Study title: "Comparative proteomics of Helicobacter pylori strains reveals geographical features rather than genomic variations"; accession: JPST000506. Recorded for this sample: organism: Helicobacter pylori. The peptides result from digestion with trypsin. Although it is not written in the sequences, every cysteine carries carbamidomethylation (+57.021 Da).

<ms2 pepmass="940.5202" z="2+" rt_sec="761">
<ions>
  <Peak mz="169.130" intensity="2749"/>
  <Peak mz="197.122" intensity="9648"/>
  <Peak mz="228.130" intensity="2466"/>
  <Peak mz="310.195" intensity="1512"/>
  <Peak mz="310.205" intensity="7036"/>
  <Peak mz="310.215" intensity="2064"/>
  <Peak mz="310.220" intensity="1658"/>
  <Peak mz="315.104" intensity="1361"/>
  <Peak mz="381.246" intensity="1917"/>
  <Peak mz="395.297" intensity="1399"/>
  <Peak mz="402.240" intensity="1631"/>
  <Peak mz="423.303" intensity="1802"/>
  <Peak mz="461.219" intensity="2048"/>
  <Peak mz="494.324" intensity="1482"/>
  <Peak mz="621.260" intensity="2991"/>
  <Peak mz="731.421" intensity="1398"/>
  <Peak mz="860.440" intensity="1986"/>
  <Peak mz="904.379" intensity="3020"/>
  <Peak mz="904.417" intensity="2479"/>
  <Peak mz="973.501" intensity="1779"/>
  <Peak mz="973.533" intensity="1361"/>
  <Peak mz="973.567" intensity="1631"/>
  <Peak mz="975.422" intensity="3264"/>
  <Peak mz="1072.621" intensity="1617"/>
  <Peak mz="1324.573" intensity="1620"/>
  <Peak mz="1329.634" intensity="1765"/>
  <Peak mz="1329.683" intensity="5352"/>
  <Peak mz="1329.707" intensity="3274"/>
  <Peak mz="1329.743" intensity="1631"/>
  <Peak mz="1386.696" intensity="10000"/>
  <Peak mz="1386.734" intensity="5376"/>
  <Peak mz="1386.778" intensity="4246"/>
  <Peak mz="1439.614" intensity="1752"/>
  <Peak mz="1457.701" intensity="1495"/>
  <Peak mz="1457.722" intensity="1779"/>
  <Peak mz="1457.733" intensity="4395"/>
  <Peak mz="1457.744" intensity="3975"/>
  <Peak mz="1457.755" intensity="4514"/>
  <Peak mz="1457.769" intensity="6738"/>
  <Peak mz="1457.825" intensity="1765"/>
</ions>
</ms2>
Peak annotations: y12 = 1386.696, b2 = 197.122, y11 = 1329.683, y13 = 1457.744, a2 = 169.130, b3 = 310.215, y7 = 860.440, b4 = 423.303, y3 = 402.240, y9 = 1072.621, b5 = 494.324, a4 = 395.297, y6 = 731.421, y8 = 973.533
Candidates: {"PVLIAGPCVIESLENLR": "confident, 99%"}
Mods: only the fixed ones
Share of listed intensity explained: 39%
Cleavages seen: 10 of 16
Taxon: Helicobacter pylori
Neutral mass: 1879.026 Da
Order taken from the database: P1-V2, P7-C8, S12-E14, N15-R17